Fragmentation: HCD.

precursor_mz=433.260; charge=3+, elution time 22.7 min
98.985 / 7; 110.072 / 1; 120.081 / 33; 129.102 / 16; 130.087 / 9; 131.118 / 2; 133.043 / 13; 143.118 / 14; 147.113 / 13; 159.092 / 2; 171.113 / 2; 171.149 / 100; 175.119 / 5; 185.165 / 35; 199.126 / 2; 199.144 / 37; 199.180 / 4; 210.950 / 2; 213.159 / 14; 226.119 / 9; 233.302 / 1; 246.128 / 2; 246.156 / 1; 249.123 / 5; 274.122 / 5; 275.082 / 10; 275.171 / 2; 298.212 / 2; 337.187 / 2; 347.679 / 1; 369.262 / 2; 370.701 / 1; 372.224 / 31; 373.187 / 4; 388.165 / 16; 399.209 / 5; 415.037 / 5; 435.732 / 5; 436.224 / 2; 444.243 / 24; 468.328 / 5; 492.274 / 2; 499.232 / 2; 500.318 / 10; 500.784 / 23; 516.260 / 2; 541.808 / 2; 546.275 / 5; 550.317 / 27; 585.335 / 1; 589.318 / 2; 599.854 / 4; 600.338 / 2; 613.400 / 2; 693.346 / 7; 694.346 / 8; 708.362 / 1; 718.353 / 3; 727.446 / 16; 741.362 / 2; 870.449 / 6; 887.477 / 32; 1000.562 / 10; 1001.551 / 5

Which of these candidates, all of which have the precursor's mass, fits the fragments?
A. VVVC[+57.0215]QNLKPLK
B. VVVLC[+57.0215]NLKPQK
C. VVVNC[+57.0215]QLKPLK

B, sequence VVVLC[+57.0215]NLKPQK.

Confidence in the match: very high, 99%
Matched peaks:
  129.102 y1-H2O
  130.087 y1-NH3
  133.043 imm C(cam)
  147.113 y1
  171.149 a2
  185.165 VL-CO internal
  199.144 b2
  213.159 VL internal
  226.119 PQ internal
  246.128 LC[+57.0215]-CO internal
  274.122 LC[+57.0215] internal
  275.082 C[+57.0215]N internal
  275.171 y2
  298.212 b3
  372.224 y3
  388.165 LC[+57.0215]N internal
  435.732 y7-NH3^2+
  444.243 y7^2+
  492.274 y8-NH3^2+
  500.318 y4
  500.784 y8^2+
  516.260 C[+57.0215]NLK internal
  541.808 y9-NH3^2+
  550.317 y9^2+
  599.854 y10^2+
  613.400 y5
  727.446 y6
  870.449 y7-NH3
  887.477 y7
  1000.562 y8